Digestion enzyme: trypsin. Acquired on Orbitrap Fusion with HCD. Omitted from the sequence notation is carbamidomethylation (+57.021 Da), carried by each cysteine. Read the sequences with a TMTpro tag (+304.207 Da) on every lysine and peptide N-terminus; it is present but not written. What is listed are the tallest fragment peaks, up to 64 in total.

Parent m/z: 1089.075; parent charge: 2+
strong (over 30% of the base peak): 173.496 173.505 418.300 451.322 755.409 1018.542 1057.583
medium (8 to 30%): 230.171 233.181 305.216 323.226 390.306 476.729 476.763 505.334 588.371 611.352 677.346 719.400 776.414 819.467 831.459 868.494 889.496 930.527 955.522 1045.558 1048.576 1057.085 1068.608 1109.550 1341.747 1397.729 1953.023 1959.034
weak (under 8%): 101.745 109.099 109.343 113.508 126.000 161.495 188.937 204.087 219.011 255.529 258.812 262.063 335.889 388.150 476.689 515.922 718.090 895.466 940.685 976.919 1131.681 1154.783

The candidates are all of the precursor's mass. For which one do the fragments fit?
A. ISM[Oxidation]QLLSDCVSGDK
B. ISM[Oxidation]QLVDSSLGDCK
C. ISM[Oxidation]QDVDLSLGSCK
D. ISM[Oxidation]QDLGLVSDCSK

C.

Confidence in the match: firm, 99%
Fragment annotation: 305.216: whole tag | 390.306: a1 | 418.300: b1 | 451.322: y1 | 505.334: b2 | 588.371: b3-CH4SO | 611.352: y2 | 755.409: y4 | 831.459: b5-CH4SO | 868.494: y5 | 895.466: b5 | 930.527: b6-CH4SO | 955.522: y6 | 1045.558: b7-CH4SO | 1057.085: parent-CH4SO^2+ | 1068.608: y7 | 1109.550: b7 | 1397.729: y10